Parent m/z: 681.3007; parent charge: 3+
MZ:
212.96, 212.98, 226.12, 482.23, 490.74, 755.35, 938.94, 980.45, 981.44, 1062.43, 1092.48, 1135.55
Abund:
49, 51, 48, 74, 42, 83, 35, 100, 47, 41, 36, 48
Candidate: DGTAGAHFM[Oxidation]ASPQC[Propionamide]VGYSR 60% or none of these 40%
Assignments:
980.45 → y8
755.35 → y6
482.23 → y4
226.12 → internal PQ
490.74 → y8^2
1062.43 → b11

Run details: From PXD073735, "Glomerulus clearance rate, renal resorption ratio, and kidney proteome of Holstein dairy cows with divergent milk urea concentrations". Source species: Bos taurus. The sample: strain: German Holstein; material: kidney cortex and medulla; medium: total mixed ration, 15% crude protein. Proteins were cut into peptides with trypsin. Mass spectrometer used: Q Exactive HF.